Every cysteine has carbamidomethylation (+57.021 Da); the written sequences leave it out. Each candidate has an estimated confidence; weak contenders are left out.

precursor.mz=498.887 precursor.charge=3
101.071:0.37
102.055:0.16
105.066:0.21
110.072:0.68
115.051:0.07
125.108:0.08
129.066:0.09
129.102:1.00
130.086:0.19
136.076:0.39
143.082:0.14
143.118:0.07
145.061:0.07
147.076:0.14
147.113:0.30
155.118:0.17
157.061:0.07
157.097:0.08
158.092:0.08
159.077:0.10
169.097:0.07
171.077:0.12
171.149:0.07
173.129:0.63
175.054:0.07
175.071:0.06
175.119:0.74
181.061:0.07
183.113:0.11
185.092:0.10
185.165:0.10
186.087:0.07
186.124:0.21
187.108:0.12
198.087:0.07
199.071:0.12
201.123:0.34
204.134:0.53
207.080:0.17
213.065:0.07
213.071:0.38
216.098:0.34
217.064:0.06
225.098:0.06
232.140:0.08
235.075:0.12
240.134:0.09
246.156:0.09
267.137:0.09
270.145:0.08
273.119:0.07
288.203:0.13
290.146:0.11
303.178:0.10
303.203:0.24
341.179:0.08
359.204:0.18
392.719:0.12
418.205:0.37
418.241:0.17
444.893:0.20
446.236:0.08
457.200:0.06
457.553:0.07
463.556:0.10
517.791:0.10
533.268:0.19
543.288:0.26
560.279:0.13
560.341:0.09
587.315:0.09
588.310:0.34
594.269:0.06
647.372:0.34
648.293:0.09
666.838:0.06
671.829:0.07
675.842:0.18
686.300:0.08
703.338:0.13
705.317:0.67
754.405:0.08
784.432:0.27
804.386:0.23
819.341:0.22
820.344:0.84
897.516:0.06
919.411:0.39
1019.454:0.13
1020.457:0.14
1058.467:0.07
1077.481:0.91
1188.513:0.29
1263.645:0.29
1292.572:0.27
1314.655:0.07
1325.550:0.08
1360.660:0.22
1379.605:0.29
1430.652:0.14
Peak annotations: 175.119 -> y1; 101.071 -> imm Q; 418.205 -> y3; 588.310 -> y5; 804.386 -> y7; 703.338 -> y6; 235.075 -> a2; 199.071 -> b2-CH4SO; 290.146 -> y2; 158.092 -> y1-NH3; 273.119 -> y2-NH3
Putative peptide: M[+15.9949]DQDGKTDGIQDR (90%)
Molecular formula: C57H95N19O26S
Monoisotopic mass: 1493.6416 Da
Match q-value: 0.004
Neutral mass: 1493.639 Da
Order taken from the database: M1-K6, G9-I10

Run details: The sample was taken from Nicotiana benthamiana. Formaldehyde-fixed leaves; FANS then FAPS of CoilinA-GFP particles, ultracentrifugation; or TurboID biotin labelling with streptavidin enrichment. SDS-PAGE in-gel digestion, C18 StageTips; nanoLC-MS/MS on Exploris 480 (top20 HCD) or Q Exactive HF (top7). Sample details: material: leaf; extract: streptavidin-enriched biotinylated proteins; treatment: biotin labelling; method: Q Exactive HF, top7; pooled peak list. Protease: trypsin. Fragment m/z values are singly charged equivalents where a charge could be assigned, and as recorded otherwise.